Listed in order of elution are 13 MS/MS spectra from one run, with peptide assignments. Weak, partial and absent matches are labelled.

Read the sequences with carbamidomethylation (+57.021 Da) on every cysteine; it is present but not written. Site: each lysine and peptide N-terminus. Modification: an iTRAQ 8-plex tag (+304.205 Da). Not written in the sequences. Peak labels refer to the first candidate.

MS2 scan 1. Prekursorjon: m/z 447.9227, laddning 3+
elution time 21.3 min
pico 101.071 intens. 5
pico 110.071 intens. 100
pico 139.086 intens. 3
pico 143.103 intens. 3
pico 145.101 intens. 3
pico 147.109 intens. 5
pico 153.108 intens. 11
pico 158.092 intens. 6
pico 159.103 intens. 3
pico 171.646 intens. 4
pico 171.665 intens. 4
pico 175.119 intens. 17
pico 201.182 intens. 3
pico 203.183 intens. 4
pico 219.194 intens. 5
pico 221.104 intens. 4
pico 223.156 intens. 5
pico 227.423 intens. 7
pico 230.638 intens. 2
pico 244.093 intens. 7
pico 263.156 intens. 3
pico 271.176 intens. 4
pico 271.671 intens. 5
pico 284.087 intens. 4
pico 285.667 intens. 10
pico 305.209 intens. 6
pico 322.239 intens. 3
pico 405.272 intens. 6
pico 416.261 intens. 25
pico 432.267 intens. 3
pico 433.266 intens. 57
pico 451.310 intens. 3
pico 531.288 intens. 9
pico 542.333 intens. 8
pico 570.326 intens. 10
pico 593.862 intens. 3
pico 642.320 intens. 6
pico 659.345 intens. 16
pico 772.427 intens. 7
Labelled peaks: imm. Q 101.071, imm. H 110.071, y1-NH3 158.092, y1 175.119, int. QD 244.093, y2-NH3 271.176, b2++ 285.667, intact tag 305.209, a1 405.272, y4 416.261, b1 433.266, y5 531.288, a2 542.333, b2 570.326, y6-NH3 642.320, y6 659.345, y7 772.427
Top hit: QHIQDGALR
Certainty: confident
Explained intensity: 77%

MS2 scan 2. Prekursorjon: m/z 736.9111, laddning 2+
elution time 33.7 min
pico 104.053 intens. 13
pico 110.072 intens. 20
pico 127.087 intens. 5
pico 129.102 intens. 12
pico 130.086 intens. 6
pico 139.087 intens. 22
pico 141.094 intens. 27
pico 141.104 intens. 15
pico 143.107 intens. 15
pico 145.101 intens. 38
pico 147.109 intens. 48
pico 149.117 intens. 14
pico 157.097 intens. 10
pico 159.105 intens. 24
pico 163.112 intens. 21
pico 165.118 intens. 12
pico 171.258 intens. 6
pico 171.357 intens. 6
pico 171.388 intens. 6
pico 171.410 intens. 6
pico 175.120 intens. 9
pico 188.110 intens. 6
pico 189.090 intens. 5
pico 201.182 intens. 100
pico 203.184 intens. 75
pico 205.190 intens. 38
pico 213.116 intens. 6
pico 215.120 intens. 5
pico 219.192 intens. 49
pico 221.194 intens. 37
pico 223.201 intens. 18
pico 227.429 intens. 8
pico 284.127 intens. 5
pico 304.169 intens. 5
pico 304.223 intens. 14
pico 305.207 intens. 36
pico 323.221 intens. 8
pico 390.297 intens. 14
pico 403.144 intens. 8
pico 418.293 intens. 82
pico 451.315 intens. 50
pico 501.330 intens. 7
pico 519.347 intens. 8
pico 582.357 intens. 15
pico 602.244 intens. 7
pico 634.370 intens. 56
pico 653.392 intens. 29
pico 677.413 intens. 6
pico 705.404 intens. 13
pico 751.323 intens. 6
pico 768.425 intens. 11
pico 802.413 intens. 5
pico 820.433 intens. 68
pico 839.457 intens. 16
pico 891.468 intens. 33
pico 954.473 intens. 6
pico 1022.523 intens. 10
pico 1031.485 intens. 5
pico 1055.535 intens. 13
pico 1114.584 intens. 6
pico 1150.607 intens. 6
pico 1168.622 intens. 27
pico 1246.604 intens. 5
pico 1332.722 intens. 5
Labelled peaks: imm. M 104.053, a1 390.297, int. TDAD 403.144, b1 418.293, y1 451.315, b2-H2O 501.330, b2 519.347, y2 582.357, b3 634.370, y3 653.392, a4 677.413, b4 705.404, y4 768.425, b5-H2O 802.413, b5 820.433, y5 839.457, b6 891.468, y6 954.473, b7 1022.523, y7 1055.535
Top hit: LTDADAMK
Certainty: confident
Explained intensity: 36%

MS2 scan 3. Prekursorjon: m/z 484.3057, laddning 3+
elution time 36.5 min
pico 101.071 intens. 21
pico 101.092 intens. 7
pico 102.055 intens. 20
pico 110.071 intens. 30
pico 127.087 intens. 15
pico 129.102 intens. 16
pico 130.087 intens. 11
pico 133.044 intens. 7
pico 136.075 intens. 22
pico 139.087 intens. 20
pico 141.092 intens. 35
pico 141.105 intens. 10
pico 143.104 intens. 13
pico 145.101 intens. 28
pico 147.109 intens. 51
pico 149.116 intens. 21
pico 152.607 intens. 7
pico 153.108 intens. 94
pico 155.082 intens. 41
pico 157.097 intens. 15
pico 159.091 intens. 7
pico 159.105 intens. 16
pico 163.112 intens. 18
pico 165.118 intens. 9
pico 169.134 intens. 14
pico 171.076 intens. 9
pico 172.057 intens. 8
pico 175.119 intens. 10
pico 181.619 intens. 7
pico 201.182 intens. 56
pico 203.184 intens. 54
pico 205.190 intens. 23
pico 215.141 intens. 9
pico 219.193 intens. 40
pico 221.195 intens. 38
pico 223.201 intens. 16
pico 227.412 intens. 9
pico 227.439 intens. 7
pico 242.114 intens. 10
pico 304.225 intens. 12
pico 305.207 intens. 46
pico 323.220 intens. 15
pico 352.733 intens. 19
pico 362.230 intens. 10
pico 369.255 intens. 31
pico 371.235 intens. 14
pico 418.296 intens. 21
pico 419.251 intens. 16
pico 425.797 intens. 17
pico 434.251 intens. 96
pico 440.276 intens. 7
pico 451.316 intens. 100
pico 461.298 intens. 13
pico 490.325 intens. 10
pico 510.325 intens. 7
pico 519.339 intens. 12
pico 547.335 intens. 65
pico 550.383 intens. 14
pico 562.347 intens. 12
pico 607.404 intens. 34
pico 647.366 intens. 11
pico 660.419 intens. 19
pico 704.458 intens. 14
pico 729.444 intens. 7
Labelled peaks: imm. E 102.055, int. SPG 242.114, y4++ 352.733, b1 434.251, y1 451.316, a2 519.339, b2 547.335, y2 550.383, y3 607.404, b3 660.419, y4 704.458, b4-H2O 729.444
Top hit: ELLSPGVK
Certainty: confident
Explained intensity: 28%

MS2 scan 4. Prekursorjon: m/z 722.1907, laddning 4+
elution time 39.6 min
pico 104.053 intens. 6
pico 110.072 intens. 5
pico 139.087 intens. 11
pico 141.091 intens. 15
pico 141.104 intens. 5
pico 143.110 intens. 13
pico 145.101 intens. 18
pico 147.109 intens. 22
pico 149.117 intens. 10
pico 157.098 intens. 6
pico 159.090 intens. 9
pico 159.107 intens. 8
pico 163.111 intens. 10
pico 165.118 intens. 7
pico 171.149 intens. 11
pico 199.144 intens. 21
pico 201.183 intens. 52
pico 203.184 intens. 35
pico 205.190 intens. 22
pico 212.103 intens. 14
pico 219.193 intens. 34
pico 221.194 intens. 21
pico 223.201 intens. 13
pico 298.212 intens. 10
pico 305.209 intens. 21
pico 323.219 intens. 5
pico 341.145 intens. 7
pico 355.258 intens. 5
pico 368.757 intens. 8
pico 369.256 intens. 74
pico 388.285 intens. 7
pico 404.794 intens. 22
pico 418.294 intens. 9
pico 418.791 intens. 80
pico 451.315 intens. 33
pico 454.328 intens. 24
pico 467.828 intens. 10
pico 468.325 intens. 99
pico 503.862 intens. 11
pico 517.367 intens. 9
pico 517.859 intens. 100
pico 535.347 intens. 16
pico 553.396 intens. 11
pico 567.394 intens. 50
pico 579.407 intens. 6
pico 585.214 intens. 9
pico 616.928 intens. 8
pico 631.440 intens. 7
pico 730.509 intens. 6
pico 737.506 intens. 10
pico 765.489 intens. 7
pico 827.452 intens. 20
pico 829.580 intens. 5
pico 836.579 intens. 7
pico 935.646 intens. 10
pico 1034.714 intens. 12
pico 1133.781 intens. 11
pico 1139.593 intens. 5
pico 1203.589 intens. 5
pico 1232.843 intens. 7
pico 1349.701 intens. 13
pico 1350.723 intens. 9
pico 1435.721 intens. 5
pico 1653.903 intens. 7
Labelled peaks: imm. W 159.090, int. VV-CO 171.149, int. VV 199.144, int. PN 212.103, int. VVV 298.212, intact tag 305.209, int. PNE 341.145, b1++ 369.256, b2++ 418.791, y1 451.315, b3++ 468.325, b4++ 517.859, y3++ 535.347, b5++ 567.394, int. PNEED 585.214, b6++ 616.928, b1 737.506, y8++ 827.452, b2 836.579, b3 935.646, b4 1034.714, b5 1133.781, b6 1232.843, y8 1653.903
Top hit: KVVVVVPNEEDWKK
Certainty: confident
Explained intensity: 56%

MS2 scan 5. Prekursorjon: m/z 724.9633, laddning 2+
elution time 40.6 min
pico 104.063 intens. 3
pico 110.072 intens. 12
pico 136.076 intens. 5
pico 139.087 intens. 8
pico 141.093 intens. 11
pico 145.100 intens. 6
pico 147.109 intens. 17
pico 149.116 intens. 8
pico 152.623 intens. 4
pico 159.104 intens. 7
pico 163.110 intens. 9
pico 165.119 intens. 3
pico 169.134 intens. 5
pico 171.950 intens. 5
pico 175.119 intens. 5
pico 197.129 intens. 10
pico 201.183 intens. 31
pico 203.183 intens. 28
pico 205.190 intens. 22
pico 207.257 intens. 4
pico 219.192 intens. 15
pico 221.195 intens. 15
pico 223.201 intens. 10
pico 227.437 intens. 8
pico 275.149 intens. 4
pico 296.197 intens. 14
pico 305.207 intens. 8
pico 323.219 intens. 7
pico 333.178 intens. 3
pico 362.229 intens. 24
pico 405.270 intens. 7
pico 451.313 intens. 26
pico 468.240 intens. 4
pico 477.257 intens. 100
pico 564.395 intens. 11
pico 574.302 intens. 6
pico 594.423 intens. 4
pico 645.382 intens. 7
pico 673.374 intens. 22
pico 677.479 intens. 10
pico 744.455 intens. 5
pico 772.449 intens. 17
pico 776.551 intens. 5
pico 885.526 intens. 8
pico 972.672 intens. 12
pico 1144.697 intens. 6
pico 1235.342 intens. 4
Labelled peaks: intact tag 305.207, b1 362.229, y1 451.313, b2 477.257, y2 564.395, b3 574.302, a4 645.382, b4 673.374, y3 677.479, b5 772.449, y4 776.551, b6 885.526, y6 972.672
Top hit: GDPVVILK
Certainty: confident
Explained intensity: 46%

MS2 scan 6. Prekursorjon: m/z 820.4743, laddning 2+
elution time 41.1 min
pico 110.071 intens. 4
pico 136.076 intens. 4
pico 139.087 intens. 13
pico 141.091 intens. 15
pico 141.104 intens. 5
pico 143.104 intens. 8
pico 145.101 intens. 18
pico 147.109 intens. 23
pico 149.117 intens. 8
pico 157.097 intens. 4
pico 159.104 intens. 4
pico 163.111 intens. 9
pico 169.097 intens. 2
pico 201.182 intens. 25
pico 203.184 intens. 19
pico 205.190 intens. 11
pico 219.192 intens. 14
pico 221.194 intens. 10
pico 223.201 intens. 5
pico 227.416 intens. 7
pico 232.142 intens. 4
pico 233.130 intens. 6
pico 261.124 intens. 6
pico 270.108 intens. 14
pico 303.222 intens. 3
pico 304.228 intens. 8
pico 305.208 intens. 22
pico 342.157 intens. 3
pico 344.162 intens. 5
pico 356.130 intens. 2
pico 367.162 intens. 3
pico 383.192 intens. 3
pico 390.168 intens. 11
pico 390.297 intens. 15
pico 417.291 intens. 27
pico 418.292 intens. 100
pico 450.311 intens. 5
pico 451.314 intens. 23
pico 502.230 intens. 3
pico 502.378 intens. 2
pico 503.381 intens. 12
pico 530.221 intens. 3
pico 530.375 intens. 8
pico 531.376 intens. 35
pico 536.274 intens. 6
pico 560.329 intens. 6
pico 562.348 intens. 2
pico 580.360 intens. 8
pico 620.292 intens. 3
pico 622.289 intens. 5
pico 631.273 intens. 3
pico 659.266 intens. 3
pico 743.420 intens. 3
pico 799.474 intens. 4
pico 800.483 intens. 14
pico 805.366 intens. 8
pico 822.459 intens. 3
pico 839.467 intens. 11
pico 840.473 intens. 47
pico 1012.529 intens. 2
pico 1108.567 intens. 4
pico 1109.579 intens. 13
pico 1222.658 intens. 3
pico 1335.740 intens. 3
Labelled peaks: imm. Y 136.076, int. PY 261.124, int. PGD 270.108, int. PGDP 367.162, int. LPGD 383.192, a1 390.297, b1 418.292, y1 451.314, a2 503.381, int. PGDPY 530.221, b2 531.376, y2-H2O 562.348, y2 580.360, int. PGDPYE 659.266, y3 743.420, b5 800.483, y4-H2O 822.459, y4 840.473, y6 1012.529, y7 1109.579, y8 1222.658
Top hit: LLPGDPYEK
Certainty: confident
Explained intensity: 46%

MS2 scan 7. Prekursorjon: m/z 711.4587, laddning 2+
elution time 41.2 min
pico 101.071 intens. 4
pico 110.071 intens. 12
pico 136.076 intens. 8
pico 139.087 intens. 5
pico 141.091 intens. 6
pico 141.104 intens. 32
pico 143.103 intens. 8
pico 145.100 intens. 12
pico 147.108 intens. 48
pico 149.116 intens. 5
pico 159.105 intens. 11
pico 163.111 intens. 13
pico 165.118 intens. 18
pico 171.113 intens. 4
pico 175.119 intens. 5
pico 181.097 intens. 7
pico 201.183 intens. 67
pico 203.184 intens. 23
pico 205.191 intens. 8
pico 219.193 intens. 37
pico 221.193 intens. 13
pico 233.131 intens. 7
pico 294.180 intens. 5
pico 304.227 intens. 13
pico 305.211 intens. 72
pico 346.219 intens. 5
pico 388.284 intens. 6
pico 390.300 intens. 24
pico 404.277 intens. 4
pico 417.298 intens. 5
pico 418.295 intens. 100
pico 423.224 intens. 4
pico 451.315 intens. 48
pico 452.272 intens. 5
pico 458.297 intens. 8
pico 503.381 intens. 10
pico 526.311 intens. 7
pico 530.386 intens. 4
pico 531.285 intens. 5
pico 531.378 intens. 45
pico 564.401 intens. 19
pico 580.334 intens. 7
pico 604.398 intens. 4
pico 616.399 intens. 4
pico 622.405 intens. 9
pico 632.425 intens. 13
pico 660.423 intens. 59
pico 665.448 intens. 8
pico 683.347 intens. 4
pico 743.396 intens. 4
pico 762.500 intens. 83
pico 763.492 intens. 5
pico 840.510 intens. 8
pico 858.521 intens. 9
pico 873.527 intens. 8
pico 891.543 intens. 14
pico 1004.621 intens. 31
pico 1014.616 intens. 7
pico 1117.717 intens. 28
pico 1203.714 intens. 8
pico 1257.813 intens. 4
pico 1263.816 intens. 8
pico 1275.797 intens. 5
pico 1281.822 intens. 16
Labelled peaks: intact tag 305.211, a1 390.300, b1 418.295, y1 451.315, a2 503.381, b2 531.378, y2 564.401, a3 632.425, b3 660.423, y3 665.448, y4 762.500, b5-H2O 840.510, b5 858.521, y5-H2O 873.527, y5 891.543, y6 1004.621
Top hit: ILEPTLK
Certainty: confident
Explained intensity: 51%

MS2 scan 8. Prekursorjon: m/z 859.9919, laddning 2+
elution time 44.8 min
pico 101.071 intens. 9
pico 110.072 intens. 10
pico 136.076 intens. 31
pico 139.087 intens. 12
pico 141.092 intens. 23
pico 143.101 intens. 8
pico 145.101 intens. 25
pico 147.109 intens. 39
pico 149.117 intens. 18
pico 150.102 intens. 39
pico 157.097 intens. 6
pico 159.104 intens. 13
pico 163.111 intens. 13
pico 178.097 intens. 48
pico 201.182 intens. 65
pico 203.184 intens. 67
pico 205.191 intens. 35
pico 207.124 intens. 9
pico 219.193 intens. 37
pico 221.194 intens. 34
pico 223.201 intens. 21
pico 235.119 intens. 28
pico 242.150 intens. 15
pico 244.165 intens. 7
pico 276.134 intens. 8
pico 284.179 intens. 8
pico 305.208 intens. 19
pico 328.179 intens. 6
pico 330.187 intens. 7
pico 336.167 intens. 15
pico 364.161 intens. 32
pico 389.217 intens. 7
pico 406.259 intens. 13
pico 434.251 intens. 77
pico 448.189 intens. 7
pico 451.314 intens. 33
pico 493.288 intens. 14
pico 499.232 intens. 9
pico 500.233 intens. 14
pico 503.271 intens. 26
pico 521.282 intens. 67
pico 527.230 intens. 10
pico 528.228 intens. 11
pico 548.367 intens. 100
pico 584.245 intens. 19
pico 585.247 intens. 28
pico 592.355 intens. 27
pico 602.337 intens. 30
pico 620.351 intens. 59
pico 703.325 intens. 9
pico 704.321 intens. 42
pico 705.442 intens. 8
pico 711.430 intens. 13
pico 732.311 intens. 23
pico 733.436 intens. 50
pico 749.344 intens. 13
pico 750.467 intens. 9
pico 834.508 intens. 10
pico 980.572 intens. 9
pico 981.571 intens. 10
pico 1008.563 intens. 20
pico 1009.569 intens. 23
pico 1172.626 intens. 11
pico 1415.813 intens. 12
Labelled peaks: imm. Q 101.071, imm. Y 136.076, intact tag 305.208, int. LQF 389.217, a1 406.259, b1 434.251, y1 451.314, a2 493.288, b2-H2O 503.271, b2 521.282, y2 548.367, a3 592.355, b3-H2O 602.337, b3 620.351, a4 705.442, y3 711.430, b4 733.436, b6 1008.563, b6 13C 1009.569
Top hit: ESVLQFYPK
Certainty: confident
Explained intensity: 41%

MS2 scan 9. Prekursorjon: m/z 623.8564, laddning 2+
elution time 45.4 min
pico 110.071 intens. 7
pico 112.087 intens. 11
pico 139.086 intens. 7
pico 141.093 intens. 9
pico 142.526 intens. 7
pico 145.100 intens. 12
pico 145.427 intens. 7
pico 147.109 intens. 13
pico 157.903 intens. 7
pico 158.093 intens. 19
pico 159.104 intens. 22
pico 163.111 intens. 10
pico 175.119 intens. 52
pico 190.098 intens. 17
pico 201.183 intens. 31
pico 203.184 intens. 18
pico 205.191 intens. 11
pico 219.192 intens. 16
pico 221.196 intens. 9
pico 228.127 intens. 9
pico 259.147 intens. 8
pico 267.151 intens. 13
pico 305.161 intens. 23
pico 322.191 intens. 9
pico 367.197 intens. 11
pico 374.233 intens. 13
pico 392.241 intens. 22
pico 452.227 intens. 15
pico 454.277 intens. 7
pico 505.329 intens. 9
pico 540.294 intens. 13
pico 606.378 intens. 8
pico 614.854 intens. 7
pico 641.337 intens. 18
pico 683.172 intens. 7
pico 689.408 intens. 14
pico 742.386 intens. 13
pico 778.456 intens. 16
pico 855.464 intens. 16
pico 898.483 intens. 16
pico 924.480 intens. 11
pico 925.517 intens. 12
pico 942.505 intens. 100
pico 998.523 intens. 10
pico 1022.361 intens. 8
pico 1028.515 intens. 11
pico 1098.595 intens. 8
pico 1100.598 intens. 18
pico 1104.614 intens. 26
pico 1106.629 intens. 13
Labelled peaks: imm. R-NH3 112.087, y1-NH3 158.093, y1 175.119, y2-NH3 305.161, y2 322.191, b1 392.241, y3-NH3 452.227, b2 505.329, y4 540.294, b3 606.378, precursor-H2O++ 614.854, y5 641.337, b4-H2O 689.408, y6 742.386, b5 778.456, y7 855.464, b6 925.517
Top hit: SLTTAFFR
Certainty: confident
Explained intensity: 36%

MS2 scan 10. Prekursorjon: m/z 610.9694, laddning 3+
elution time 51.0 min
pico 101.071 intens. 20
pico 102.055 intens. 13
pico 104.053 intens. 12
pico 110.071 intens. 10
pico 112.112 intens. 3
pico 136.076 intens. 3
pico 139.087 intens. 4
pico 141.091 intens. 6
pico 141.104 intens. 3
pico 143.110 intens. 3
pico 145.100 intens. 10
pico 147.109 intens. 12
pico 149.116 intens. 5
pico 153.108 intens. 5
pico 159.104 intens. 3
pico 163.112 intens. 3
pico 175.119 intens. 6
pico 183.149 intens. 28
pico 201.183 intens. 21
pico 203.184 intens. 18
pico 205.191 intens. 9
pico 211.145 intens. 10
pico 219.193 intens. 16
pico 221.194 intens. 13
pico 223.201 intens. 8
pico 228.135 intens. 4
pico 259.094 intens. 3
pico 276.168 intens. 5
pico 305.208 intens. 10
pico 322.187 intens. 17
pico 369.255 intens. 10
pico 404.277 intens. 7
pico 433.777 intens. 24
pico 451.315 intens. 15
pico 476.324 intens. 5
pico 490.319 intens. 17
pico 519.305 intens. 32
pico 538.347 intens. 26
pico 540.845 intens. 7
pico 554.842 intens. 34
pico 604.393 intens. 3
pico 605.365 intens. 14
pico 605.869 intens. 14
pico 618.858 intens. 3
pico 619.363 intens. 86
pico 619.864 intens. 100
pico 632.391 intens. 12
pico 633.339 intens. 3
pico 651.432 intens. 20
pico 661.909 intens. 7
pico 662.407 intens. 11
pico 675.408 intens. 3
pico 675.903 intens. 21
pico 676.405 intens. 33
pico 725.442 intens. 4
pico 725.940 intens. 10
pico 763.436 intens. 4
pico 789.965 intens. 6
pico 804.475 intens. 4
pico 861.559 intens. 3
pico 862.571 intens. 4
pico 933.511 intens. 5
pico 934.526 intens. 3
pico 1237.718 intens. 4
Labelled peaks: imm. Q 101.071, imm. E 102.055, imm. M 104.053, y1 175.119, y2 322.187, b1 404.277, b2 519.305, a3 604.393, b3 632.391, y5-CH4SO 633.339, b4 763.436
Top hit: VDIMENQIM[Oxidation]DFR
Certainty: leaning
Lower-ranked matches: VDIM[Oxidation]ENQIMDFR [doubtful]
The site of the modification is ambiguous.

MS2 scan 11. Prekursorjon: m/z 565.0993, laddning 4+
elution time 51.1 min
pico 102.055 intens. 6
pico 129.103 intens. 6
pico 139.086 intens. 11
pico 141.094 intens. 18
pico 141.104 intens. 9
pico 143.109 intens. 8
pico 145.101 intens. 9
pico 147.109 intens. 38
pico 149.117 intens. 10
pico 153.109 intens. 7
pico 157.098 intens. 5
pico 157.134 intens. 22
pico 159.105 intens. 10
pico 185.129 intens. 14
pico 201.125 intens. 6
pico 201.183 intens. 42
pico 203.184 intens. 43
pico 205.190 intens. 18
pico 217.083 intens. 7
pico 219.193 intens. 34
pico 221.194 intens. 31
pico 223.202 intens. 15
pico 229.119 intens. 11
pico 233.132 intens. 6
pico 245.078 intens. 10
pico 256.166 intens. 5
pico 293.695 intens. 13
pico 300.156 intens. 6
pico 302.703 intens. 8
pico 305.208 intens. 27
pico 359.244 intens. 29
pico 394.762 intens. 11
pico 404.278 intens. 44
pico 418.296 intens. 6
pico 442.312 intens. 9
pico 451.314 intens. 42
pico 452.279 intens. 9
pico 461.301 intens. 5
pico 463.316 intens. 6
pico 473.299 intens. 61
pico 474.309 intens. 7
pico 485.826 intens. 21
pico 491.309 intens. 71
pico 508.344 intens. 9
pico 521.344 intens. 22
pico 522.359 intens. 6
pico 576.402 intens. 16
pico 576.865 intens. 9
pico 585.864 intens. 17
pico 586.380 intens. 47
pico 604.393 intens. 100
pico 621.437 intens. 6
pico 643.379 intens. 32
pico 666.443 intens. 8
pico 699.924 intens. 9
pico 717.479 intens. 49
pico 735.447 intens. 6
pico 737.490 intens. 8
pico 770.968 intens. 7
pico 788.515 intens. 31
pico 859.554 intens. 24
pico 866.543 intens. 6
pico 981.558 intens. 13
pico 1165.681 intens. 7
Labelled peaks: imm. E 102.055, int. LA-CO 157.134, int. LA 185.129, int. ID 229.119, int. LAA 256.166, int. AID 300.156, intact tag 305.208, b1 404.278, y2++ 442.312, y1 451.314, a2 463.316, b2-H2O 473.299, y3++ 485.826, b2 491.309, y4++ 521.344, a3 576.402, y5-H2O++ 576.865, y5++ 585.864, b3-H2O 586.380, b3 604.393, y6++ 643.379, y7++ 699.924, b4 717.479, y8++ 735.447, y9++ 770.968, b5 788.515, b6 859.554
Top hit: VSILAAIDEASKK
Certainty: confident
Explained intensity: 59%

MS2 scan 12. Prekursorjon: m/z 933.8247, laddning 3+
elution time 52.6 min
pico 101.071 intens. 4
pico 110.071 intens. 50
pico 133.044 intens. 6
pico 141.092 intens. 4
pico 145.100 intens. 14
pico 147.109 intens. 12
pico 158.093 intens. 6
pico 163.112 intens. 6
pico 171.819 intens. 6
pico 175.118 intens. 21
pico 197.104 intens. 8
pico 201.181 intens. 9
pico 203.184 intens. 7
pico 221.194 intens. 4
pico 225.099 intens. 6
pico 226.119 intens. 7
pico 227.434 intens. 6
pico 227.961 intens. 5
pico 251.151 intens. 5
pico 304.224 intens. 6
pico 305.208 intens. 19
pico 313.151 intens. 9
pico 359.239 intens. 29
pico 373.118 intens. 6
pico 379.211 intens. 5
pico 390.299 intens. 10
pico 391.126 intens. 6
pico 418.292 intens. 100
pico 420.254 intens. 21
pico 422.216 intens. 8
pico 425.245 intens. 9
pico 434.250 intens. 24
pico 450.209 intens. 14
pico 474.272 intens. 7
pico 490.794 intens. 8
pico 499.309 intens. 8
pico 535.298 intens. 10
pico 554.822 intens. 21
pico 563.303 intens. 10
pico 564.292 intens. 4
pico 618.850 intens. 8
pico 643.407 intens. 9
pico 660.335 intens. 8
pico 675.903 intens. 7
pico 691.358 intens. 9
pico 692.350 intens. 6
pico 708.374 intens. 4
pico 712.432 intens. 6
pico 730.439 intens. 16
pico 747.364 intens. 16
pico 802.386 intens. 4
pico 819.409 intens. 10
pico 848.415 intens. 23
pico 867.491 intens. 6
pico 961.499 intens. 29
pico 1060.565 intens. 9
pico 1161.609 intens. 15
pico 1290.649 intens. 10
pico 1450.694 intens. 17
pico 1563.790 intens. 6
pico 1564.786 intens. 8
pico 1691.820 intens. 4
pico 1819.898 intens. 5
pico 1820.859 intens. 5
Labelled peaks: imm. Q 101.071, imm. H 110.071, imm. C(cam) 133.044, y1-NH3 158.093, y1 175.118, int. SH-CO 197.104, int. SH 225.099, int. PQ 226.119, int. HI 251.151, int. PQS 313.151, y3 359.239, int. CET-H2O 373.118, int. HIQ 379.211, a1 390.299, int. CET 391.126, b1 418.292, b5-H2O++ 425.245, b5++ 434.250, int. PQSH 450.209, y4 474.272, b6++ 490.794, b7++ 554.822, b8++ 618.850, b3 643.407, y6 660.335, b4-H2O 712.432, b4 730.439, y7 747.364, y8 848.415, b5 867.491, y9 961.499, y10 1060.565, y11 1161.609, y12 1290.649, y13 1450.694, y14 1563.790, y14 13C 1564.786, y15 1691.820, y16 1819.898
Top hit: IPQSHIQQICETVLTSGEDLAR
Certainty: confident
Explained intensity: 73%

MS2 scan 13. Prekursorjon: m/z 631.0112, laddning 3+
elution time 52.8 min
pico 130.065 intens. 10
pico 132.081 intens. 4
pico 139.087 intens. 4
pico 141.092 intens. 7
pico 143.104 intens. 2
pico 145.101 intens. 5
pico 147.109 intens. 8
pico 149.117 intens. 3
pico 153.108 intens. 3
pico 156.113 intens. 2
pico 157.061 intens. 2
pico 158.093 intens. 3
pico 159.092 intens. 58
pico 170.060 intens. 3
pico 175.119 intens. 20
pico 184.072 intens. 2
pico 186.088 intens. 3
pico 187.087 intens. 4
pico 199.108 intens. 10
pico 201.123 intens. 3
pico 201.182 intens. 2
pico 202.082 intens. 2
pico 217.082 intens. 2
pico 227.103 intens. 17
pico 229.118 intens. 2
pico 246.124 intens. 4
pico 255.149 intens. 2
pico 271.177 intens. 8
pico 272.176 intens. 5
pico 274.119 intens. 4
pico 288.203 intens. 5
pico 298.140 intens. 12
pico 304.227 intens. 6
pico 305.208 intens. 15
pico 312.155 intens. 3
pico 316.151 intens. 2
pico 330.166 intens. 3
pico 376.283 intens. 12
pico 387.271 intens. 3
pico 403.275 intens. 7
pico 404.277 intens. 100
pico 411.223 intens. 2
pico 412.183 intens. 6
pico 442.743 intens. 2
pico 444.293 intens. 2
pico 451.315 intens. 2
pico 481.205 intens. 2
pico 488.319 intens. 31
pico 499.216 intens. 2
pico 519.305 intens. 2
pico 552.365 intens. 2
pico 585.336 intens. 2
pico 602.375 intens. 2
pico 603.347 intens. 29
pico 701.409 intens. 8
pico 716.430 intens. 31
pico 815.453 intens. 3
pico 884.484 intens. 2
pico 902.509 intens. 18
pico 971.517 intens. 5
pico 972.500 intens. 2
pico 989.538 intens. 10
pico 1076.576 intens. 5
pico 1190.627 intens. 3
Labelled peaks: y1-NH3 158.093, imm. W 159.092, y1 175.119, int. NS-H2O 184.072, int. AN 186.088, int. PE-CO 199.108, int. TV 201.123, int. NS 202.082, int. DT 217.082, int. PE 227.103, int. LD 229.118, int. SW-CO 246.124, y2-NH3 271.177, int. SW 274.119, y2 288.203, int. PEA 298.140, int. LDT-H2O 312.155, int. DTV 316.151, int. LDT 330.166, a1 376.283, y3 387.271, b1 404.277, int. PEAN 412.183, y4 488.319, int. PEANS 499.216, y5-H2O 585.336, a3 602.375, y5 603.347, b4 701.409, y6 716.430, b5 815.453, b6-H2O 884.484, y7 902.509, b7-H2O 971.517, b7-NH3 972.500, y9 1076.576, y10 1190.627
Top hit: VPEANSSWLDTVIR
Certainty: confident
Explained intensity: 78%

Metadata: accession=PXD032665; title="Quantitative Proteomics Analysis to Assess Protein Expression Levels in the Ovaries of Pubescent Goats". In terms of species, the sample is from Capra hircus. Peptides were generated by digestion with trypsin. Acquired on Q Exactive HF.